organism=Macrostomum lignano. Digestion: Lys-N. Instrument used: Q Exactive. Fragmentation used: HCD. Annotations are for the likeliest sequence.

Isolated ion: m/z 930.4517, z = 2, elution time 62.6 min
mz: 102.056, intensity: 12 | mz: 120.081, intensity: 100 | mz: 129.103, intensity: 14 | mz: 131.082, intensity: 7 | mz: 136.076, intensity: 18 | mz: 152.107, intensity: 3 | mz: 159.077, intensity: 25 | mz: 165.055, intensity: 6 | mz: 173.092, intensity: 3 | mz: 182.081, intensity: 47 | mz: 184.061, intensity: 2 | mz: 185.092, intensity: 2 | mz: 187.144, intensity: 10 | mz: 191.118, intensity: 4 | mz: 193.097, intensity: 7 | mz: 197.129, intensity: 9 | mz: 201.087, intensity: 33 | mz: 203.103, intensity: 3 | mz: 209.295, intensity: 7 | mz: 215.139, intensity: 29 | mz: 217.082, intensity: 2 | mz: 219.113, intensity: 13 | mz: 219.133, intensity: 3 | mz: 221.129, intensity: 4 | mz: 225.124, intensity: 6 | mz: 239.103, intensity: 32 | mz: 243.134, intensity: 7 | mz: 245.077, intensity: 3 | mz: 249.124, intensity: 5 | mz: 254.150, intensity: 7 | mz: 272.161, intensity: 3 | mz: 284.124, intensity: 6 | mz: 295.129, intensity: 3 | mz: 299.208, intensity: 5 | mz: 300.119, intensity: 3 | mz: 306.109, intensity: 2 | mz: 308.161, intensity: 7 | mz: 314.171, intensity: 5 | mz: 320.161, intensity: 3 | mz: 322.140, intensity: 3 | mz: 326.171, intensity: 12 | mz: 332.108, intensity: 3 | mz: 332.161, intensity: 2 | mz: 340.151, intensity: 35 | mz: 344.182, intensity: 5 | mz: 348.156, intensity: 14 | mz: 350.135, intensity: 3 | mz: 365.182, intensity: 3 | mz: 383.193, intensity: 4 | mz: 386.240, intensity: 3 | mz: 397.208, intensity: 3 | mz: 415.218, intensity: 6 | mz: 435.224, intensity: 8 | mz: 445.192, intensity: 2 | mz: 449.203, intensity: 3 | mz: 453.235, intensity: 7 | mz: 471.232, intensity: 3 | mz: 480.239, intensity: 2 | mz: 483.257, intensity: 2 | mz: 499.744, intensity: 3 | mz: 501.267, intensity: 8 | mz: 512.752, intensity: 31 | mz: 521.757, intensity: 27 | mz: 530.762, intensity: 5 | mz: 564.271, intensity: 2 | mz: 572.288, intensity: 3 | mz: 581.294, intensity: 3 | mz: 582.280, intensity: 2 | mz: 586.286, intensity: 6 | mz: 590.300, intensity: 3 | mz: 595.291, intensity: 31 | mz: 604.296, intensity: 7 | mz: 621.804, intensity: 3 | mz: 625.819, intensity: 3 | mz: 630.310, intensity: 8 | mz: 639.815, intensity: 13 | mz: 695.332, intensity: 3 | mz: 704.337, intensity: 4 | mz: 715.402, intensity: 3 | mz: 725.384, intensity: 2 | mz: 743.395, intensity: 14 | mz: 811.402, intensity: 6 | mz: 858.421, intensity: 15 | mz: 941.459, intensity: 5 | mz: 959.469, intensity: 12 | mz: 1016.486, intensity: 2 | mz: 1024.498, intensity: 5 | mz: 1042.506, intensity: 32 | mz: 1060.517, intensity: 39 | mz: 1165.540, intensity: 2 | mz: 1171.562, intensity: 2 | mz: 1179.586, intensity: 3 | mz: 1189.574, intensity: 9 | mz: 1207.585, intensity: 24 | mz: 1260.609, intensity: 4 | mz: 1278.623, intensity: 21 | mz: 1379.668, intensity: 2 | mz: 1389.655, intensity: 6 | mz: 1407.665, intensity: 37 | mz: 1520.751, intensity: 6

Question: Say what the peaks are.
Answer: 182.081 -> y_1+ +Y; 239.103 -> y_2+ +G; 340.151 -> y_3+ +T; 453.235 -> y_4+ +L; 582.280 -> y_5+ +E; 299.208 -> b_3+ +KGI; 386.240 -> b_4+ +S; 501.267 -> b_5+ +D; 630.310 -> b_6+ +E; 743.395 -> b_7+ +L; 858.421 -> b_8+ +D; 959.469 -> b_9+ +T; 480.239 -> b_9++; 1060.517 -> b_10+ +T; 530.762 -> b_10++; 1207.585 -> b_11+ +F; 604.296 -> b_11++; 1278.623 -> b_12+ +A; 639.815 -> b_12++; 1407.665 -> b_13+ +E; 704.337 -> b_13++; 1520.751 -> b_14+ +L; 811.402 -> b_15++ +T; 322.140 -> y_3-H2O+; 435.224 -> y_4-H2O+; 564.271 -> y_5-H2O+; 483.257 -> b_5-H2O+; 725.384 -> b_7-H2O+; 941.459 -> b_9-H2O+; 471.232 -> b_9-H2O++; 1042.506 -> b_10-H2O+; 521.757 -> b_10-H2O++; 1189.574 -> b_11-H2O+; 595.291 -> b_11-H2O++; 1260.609 -> b_12-H2O+; 1389.655 -> b_13-H2O+; 695.332 -> b_13-H2O++; 715.402 -> a_7+; 1179.586 -> a_11+; 1379.668 -> a_13+; 131.082 -> int(TG-CO); 159.077 -> int(TG); 173.092 -> int(AE-CO); 185.092 -> int(TT-H2O); 187.144 -> int(LT-CO); 191.118 -> int(FA-CO); 197.129 -> int(LT-H2O); 201.087 -> int(AE); 203.103 -> int(TT); 215.139 -> int(LT); 217.082 -> int(DT); 219.113 -> int(FA); 221.129 -> int(TF-CO); 225.124 -> int(EL-H2O); 243.134 -> int(EL); 245.077 -> int(DE); 249.124 -> int(TF); 254.150 -> int(LTG-H2O); 272.161 -> int(LTG); 314.171 -> int(AEL); 320.161 -> int(TFA); 326.171 -> int(ELT-H2O); 332.108 -> int(SDE); 344.182 -> int(ELT); 348.156 -> int(FAE); 415.218 -> int(AELT); 445.192 -> int(ISDE); 449.203 -> int(TFAE); 102.056 -> imm E; 120.081 -> imm F; 136.076 -> imm Y

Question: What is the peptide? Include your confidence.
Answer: KGISDELDTTFAELTGY
Chance of being right: 0.99